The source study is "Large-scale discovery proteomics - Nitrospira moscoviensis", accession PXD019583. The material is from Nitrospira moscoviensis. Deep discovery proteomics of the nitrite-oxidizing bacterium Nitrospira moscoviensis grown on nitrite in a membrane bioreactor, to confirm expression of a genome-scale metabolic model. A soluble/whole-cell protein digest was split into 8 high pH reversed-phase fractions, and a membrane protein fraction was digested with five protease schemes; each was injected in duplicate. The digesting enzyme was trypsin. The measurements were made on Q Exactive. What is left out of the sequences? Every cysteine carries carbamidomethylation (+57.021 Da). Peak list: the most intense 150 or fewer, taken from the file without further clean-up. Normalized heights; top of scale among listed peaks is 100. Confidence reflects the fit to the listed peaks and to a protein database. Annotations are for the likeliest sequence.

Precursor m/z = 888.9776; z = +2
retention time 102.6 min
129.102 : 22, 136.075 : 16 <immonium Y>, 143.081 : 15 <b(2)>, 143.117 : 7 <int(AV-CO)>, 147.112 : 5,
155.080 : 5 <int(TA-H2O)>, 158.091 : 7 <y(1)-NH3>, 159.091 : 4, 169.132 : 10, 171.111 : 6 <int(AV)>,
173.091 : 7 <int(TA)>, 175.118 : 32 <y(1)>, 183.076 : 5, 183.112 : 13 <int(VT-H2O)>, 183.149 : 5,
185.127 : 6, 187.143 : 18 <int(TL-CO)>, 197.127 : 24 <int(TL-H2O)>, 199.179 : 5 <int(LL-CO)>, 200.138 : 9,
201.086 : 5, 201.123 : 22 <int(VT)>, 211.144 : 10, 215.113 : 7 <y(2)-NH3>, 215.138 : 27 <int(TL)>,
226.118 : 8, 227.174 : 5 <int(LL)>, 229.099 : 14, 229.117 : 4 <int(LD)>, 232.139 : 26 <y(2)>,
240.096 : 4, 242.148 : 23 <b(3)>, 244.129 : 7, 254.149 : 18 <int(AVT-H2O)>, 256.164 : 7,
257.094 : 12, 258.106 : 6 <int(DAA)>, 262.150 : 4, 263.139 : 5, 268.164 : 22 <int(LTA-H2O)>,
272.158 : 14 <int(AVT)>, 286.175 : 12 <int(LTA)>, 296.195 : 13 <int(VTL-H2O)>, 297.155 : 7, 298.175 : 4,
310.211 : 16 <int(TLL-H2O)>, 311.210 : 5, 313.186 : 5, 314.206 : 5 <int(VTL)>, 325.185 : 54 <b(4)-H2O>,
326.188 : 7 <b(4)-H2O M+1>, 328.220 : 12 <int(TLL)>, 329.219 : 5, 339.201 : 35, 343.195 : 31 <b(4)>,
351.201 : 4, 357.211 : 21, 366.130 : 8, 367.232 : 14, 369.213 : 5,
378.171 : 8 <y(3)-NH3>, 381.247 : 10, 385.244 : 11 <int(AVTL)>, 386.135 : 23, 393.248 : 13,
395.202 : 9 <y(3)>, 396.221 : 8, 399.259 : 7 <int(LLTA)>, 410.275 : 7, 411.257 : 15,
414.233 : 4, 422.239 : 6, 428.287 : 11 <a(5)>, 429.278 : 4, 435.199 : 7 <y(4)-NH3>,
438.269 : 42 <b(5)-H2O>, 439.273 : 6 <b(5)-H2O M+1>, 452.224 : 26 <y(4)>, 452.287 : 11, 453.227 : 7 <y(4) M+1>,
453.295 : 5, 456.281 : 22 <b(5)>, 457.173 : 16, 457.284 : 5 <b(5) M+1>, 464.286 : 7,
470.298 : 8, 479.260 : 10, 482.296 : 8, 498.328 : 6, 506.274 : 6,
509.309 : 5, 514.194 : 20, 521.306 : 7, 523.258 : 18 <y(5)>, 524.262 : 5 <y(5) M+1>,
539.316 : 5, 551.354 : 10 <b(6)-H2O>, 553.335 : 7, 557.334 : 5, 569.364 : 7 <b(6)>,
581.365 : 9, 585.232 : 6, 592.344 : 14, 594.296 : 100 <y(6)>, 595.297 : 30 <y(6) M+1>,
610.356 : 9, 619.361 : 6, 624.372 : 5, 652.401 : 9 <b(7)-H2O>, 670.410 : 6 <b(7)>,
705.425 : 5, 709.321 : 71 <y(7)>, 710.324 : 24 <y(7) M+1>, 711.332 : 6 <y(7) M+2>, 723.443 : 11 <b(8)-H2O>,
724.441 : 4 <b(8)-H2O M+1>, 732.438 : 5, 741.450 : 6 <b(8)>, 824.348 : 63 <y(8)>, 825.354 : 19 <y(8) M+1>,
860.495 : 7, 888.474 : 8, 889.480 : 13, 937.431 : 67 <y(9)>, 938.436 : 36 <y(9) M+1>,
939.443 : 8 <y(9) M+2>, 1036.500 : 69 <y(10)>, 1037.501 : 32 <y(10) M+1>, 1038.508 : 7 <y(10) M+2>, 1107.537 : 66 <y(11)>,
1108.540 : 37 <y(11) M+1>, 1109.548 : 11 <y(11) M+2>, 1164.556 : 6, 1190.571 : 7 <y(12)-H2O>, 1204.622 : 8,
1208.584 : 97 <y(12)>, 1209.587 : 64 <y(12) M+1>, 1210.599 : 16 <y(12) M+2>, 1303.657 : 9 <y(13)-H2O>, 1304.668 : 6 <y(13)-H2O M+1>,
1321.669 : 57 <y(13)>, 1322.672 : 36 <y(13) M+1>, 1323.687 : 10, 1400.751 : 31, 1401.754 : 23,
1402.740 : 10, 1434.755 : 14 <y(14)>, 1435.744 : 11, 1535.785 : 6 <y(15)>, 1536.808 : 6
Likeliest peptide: AAVTLLTAVLDDAAGYGR
ID confidence: 0.99
Modified residues: none
Molecular formula: C78H129N21O26
Mass error: -0.6 ppm
Matched intensity: 72%
Bond coverage: 16 of 17
Taxon: Nitrospira moscoviensis
Precursor neutral mass: 1775.941 Da
Order taken from the database: none